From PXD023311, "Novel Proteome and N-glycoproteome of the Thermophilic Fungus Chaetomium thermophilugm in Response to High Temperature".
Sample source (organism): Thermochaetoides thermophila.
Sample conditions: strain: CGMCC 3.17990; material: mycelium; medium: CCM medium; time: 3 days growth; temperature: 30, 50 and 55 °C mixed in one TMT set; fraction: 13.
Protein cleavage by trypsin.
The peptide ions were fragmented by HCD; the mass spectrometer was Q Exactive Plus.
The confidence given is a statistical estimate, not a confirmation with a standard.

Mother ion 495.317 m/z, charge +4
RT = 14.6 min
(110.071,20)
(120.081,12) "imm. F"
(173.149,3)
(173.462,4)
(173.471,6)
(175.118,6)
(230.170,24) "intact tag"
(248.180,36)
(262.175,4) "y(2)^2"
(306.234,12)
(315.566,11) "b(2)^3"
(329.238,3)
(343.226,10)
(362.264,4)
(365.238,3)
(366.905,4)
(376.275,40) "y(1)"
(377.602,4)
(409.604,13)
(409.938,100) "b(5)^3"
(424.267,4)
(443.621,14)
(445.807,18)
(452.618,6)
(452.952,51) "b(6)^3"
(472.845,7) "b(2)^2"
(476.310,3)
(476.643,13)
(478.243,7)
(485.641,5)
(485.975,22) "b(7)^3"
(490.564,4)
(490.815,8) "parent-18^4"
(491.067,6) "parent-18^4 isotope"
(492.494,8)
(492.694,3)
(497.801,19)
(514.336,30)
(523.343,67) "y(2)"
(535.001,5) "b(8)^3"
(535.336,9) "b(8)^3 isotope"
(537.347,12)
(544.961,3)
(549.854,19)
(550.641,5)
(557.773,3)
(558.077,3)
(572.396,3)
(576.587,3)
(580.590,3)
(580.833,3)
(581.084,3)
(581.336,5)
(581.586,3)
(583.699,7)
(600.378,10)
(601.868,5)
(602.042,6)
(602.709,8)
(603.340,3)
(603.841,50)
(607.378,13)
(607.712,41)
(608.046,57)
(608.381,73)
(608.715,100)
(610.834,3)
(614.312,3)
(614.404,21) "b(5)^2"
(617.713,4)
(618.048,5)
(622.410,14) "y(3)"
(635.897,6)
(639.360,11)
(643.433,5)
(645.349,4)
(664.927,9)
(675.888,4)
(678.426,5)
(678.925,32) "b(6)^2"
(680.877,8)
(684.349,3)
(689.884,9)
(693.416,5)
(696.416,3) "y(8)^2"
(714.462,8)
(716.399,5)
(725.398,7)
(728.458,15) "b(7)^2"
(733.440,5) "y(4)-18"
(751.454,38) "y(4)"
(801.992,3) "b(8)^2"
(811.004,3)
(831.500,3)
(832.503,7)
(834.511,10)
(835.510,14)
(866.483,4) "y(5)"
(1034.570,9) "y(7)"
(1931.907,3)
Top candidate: [TMT6plex]-K[TMT6plex]K[TMT6plex]PADEVFK[TMT6plex] (firm)
PTMs: a TMT 6/10/11-plex tag on the N-terminus, a TMT 6/10/11-plex tag on K1, a TMT 6/10/11-plex tag on K2 and a TMT 6/10/11-plex tag on K9
Elemental formula: C81[13C]16H160N16[15N]4O22
Theoretical neutral mass: 1977.2434 Da
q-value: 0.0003
Source protein: Calcium-transporting ATPase (CTHT_0042900, G0SAN4)
Residues: 410-418
Precursor neutral mass: 1977.239 Da
Order not fixed by the main ion series: P3-A4